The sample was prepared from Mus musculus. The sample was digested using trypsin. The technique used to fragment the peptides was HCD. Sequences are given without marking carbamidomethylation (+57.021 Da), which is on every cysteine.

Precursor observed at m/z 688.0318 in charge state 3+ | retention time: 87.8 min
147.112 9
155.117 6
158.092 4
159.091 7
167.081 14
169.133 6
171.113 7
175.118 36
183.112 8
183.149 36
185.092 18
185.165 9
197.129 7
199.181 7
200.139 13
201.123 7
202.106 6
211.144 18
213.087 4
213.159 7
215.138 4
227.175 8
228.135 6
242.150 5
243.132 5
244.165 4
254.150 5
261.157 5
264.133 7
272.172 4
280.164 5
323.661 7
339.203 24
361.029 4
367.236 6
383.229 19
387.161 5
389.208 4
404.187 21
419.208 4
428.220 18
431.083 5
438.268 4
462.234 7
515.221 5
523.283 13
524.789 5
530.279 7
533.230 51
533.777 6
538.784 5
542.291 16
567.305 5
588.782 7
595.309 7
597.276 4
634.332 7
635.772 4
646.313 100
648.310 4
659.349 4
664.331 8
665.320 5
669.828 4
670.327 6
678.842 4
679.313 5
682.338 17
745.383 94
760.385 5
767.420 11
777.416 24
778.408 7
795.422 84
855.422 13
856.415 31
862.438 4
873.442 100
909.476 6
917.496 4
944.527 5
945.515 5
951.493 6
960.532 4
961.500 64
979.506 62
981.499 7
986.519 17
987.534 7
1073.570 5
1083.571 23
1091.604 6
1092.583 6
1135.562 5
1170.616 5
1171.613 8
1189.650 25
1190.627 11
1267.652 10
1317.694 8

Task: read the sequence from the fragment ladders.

With m/z 688.0318 and charge 3+, the precursor has a neutral mass of 2061.074 Da.

y series read C-terminus first; origin at water plus a proton (19.018):
y1 175.118: +156.100 = R
y3 404.187: +229.069 = possibly D + N (order not shown)
y4 533.230: +129.043 = E
y5 646.313: +113.083 = L/I
y6 745.383: +99.070 = V
y7 873.442: +128.059 = Q
y8 986.519: +113.077 = L/I
y9 1083.571: +97.052 = P
y10 1170.616: +87.045 = S
y11 1267.652: +97.036 = P
MH+ minus the last y ion: 794.43 = a gap that this step does not resolve

With a proton (1.007) as the starting point, the b ladder from the N-terminus reads:
b1 155.117: +154.110 = K with the terminal +26.02
b3 383.229: +228.112 = possibly D + L/I, or E + V, or M + P (order not shown)
b5 595.309: +212.080 = possibly D + P (order not shown)
b6 682.338: +87.029 = S
b7 795.422: +113.084 = L/I
b9 979.506: +184.084 = possibly P + S (order not shown)
b11 1189.650: +210.144 = possibly L/I + P (order not shown)
b12 1317.694: +128.044 = Q

Partial sequence: [Delta:H(2)C(2)]-K<gap 228.112><gap 212.080>SLPSPLQVLE<gap 229.069>R. L = Leu or Ile.

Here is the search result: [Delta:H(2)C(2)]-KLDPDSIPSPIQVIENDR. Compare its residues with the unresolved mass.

228.112 = LD (calculated 228.111)
212.080 = PD (calculated 212.080)
229.069 = ND (calculated 229.070)
Whole peptide: calculated 2061.074 Da, measured 2061.074.

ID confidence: highly likely, 85%
Annotation: 175.118: y1, 404.187: y3, 533.230: y4, 646.313: y5, 323.661: y5++, 745.383: y6, 873.442: y7, 986.519: y8, 1083.571: y9, 542.291: y9++, 1170.616: y10, 1267.652: y11, 634.332: y11++, 155.117: b1, 383.229: b3, 595.309: b5, 682.338: b6, 795.422: b7, 979.506: b9, 538.784: b10++, 1189.650: b11, 1317.694: b12, 659.349: b12++, 158.092: y1-NH3, 387.161: y3-NH3, 515.221: y4-H2O, 855.422: y7-H2O, 856.415: y7-NH3, 428.220: y7-H2O++, 533.777: y9-NH3++, 183.112: b3-H2O++, 664.331: b6-H2O, 665.320: b6-NH3, 777.416: b7-H2O, 389.208: b7-H2O++, 961.500: b9-H2O, 167.081: PS-H2O internal, 183.149: IP-CO internal, 185.092: PS internal, 185.165: VI-CO internal, 200.139: QV-CO internal, 201.123: SI internal, 211.144: IP internal, 213.087: DP internal, 213.159: VI internal, 215.138: IE-CO internal, 228.135: QV internal, 242.150: IQ internal, 243.132: IE internal, 339.203: PIQ internal, 438.268: PIQV internal, 523.283: PSPIQ internal